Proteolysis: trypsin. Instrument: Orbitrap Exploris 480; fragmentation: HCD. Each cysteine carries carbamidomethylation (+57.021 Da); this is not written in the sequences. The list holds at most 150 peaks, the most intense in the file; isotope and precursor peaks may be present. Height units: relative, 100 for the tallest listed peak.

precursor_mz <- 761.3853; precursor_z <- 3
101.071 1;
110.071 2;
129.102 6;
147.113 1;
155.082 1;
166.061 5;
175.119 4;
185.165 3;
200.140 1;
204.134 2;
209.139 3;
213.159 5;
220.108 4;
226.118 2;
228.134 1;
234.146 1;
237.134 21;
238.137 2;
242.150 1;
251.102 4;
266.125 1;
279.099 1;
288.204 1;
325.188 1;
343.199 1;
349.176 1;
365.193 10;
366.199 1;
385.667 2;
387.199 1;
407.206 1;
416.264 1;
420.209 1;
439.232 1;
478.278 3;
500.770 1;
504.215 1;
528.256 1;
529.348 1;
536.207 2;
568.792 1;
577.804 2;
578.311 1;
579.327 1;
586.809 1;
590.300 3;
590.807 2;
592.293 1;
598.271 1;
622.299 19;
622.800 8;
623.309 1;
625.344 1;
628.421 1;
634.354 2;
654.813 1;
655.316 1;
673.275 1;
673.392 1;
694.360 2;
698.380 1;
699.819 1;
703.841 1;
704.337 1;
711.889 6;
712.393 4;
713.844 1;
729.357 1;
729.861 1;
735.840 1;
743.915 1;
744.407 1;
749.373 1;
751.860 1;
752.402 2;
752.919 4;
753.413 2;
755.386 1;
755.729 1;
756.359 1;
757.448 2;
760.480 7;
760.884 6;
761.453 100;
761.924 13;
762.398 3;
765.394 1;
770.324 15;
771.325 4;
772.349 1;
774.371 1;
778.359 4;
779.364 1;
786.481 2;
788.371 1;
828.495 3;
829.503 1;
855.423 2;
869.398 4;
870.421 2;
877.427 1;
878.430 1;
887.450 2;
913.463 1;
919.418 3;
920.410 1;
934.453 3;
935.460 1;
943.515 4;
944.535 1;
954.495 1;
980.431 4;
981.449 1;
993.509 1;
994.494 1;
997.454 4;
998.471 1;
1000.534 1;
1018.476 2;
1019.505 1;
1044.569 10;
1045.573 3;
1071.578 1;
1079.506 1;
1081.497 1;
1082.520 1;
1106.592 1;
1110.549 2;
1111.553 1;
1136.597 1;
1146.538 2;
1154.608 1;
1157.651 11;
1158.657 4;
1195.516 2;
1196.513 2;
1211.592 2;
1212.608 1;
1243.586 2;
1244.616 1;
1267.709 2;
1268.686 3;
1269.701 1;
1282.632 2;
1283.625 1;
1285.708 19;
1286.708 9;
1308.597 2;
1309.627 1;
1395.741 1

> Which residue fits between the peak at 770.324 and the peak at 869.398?
The spacing of 99.074 matches valine (V), whose residue mass is 99.068.

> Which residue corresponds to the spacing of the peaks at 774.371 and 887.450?
Subtraction gives 113.079, which matches the residue mass of leucine or isoleucine (L/I) (113.084).

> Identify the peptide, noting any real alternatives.
EAKQESTILATLQVPHGCDGK
Match confidence: 99%

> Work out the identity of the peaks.
- y1, 147.113
- y2, 204.134
- y5, 536.207
- y6, 673.275
- y7, 770.324
- y7++, 385.667
- y8, 869.398
- y9, 997.454
- y10, 1110.549
- y11, 1211.592
- y12, 1282.632
- y17++, 913.463
- b7, 774.371
- b8, 887.450
- b9, 1000.534
- b9++, 500.770
- b10, 1071.578
- b11++, 586.809
- b12, 1285.708
- y1-H2O, 129.102
- y9-NH3, 980.431
- b4-H2O, 439.232
- b6-H2O, 655.316
- b7-H2O, 756.359
- b8-NH3, 870.421
- b11-H2O, 1154.608
- b11-H2O++, 577.804
- b12-H2O, 1267.709
- b12-NH3, 1268.686
- b12-H2O++, 634.354
- b13-H2O, 1395.741
- b13-H2O++, 698.380
- p-H2O+++, 755.386
- p-NH3+++, 755.729
- int QVP, 325.188
- int TLQ, 343.199
- imm(Q), 101.071
- imm(H), 110.071
- b11-H2O++ 13C, 578.311
- y7 13C, 771.325
- y10 13C, 1111.553
- y12 13C, 1283.625
- b12 13C, 1286.708
Probably mixed in: VHQLTDAEVLQIR [z=2] - y1 175.119, b2 237.134, y2 288.204, b3 365.193, y3 416.264, b4 478.278, y4 529.348, b5 579.327, b7 765.394, y7 828.495, b9 993.509, y9 1044.569, b10 1106.592, y10 1157.651